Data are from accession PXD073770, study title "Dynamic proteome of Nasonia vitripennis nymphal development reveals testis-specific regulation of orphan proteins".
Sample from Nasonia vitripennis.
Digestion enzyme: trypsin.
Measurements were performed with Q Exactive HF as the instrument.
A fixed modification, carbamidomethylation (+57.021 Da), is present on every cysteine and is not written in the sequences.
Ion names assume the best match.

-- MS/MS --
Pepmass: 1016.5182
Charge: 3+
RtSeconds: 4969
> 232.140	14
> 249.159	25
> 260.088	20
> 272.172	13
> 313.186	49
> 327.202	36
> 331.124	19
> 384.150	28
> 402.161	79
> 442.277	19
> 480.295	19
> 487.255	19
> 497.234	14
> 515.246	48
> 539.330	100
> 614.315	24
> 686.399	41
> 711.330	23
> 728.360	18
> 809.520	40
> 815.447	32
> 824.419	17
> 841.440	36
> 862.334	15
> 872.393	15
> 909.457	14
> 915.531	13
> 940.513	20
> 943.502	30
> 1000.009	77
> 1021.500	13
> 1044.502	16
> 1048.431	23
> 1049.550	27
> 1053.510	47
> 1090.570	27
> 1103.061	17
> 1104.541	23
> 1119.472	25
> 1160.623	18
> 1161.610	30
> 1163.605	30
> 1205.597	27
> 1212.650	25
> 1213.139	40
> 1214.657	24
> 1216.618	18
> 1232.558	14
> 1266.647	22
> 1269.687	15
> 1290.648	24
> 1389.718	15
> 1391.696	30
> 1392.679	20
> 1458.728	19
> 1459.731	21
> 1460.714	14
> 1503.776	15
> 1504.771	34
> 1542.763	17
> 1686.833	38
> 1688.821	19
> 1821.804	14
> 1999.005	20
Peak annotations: y4 (442.277) | y9 (915.531) | y19-H2O++ (943.502) | y22++ (1103.061) | y12 (1160.623) | b15-H2O (1391.696) | b15-NH3 (1392.679) | y30-H2O++ (1458.728) | b16-H2O (1504.771)
Sequence: ISAADLTNGITSAGHLYAMSSASSLVSPVAR - 60%
Neutral mass: 3046.533 Da